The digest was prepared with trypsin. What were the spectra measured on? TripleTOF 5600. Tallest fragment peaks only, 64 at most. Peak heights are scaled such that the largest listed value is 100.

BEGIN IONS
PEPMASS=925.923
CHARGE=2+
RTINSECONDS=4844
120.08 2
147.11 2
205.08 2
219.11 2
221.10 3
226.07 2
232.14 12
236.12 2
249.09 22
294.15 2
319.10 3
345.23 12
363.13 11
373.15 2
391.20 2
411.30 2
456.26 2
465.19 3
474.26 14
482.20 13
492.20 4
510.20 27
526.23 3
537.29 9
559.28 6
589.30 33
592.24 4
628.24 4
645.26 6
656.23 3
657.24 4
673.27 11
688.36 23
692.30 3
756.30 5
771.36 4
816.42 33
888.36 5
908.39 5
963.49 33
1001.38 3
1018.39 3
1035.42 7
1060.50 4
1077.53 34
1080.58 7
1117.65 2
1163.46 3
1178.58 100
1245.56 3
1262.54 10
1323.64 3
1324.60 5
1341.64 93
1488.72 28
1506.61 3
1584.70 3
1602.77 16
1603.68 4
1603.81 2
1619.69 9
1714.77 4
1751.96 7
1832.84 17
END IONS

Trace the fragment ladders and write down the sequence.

From precursor m/z 925.923 and charge 2+, the neutral mass comes to 1849.831 Da.

y-ion ladder, read starting at the C-terminus, from H2O plus a proton (19.018):
y2 232.14: +213.12 = a gap that may be G + R, or N + V (this step gives no order)
y3 345.23: +113.09 = L/I
y4 474.26: +129.03 = E
y5 589.30: +115.04 = D
y6 688.36: +99.06 = V
y7 816.42: +128.06 = Q
y8 963.49: +147.07 = F
y9 1077.53: +114.04 = N
y10 1178.58: +101.05 = T
y11 1341.64: +163.06 = Y
y12 1488.72: +147.08 = F
y13 1602.77: +114.05 = N
Remaining mass between the last y ion and MH+: 248.07 = a gap that may be M(+15.99) + T (this step gives no order)

Here is the b series, read from the N-terminus and starting from a proton (1.007):
b2 249.09: +248.08 = a gap that may be M(+15.99) + T (this step gives no order)
b3 363.13: +114.04 = N
b4 510.20: +147.07 = F
b5 673.27: +163.07 = Y
b7 888.36: +215.09 = a gap that may be N + T, or Q + S (this step gives no order)
b8 1035.42: +147.06 = F
b9 1163.46: +128.04 = Q
b10 1262.54: +99.08 = V
b12 1506.61: +244.07 = a gap that may be D + E, or M(+15.99) + P (this step gives no order)
b13 1619.69: +113.08 = L/I
End of the b ladder to MH+ - H2O: 213.14 = a gap that may be G + R (this step gives no order)

Combined: <gap 248.08>NFYTNFQVDEL<gap 213.12>. These steps give only the mass of each gap. I and L are not distinguished.

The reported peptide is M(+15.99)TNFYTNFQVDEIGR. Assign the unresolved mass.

248.08 Da is M(+15.99)T, whose residues add up to 248.083.
213.12 Da is GR, whose residues add up to 213.123.
The peptide's calculated mass is 1849.830 Da.

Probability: 0.99
Assigned peaks:
* 120.08 = immonium F
* 221.10 = a2
* 232.14 = y2
* 249.09 = b2
* 345.23 = y3
* 363.13 = b3
* 456.26 = y4-H2O
* 474.26 = y4
* 492.20 = b4-H2O
* 510.20 = b4
* 526.23 = TNFY internal
* 589.30 = y5
* 656.23 = b5-NH3
* 673.27 = b5
* 688.36 = y6
* 756.30 = b6-H2O
* 816.42 = y7
* 888.36 = b7
* 963.49 = y8
* 1018.39 = b8-NH3
* 1035.42 = b8
* 1060.50 = y9-NH3
* 1077.53 = y9
* 1163.46 = b9
* 1178.58 = y10
* 1262.54 = b10
* 1323.64 = y11-H2O
* 1324.60 = y11-NH3
* 1341.64 = y11
* 1488.72 = y12
* 1506.61 = b12
* 1602.77 = y13
* 1619.69 = b13